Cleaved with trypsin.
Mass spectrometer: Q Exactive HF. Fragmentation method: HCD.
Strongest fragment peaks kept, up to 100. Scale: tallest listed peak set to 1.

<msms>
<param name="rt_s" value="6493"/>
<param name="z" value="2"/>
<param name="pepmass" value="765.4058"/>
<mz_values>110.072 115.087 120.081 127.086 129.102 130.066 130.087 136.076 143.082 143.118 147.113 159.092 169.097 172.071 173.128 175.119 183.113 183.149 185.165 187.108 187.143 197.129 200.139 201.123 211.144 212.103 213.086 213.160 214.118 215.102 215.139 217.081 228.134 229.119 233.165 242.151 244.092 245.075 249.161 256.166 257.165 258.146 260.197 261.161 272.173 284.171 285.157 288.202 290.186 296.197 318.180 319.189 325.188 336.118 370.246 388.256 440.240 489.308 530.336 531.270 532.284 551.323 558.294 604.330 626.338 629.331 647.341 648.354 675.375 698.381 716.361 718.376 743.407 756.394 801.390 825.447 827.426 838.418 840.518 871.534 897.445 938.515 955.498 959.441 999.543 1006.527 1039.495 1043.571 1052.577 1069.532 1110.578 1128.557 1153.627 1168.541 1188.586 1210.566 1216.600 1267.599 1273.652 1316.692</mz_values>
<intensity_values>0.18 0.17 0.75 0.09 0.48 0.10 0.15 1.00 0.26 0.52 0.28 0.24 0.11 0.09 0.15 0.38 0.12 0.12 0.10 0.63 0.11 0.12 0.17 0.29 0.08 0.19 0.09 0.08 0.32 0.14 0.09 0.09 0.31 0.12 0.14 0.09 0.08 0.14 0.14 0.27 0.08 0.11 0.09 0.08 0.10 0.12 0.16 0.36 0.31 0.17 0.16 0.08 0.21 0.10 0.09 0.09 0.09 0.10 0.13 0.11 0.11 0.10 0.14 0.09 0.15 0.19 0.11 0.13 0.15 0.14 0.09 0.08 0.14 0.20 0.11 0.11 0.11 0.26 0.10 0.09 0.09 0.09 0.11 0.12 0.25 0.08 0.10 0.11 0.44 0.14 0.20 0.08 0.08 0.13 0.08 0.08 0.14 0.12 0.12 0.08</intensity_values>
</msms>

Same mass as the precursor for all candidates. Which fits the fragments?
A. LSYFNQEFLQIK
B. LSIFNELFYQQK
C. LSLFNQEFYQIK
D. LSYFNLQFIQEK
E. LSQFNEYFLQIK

Choice C, LSLFNQEFYQIK.

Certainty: 99%
Matched peaks: imm F (120.08); y1-H2O (129.10); y1-NH3 (130.09); imm Y (136.08); y1 (147.11); a2 (173.13); b2-H2O (183.11); b2 (201.12); y2 (260.20); b3-H2O (296.20); y3-H2O (370.25); y3 (388.26); y4 (551.32); b5-NH3 (558.29); y5 (698.38); precursor-H2O²⁺ (756.39); y6 (827.43); y7 (955.50); y8 (1069.53); y9 (1216.60)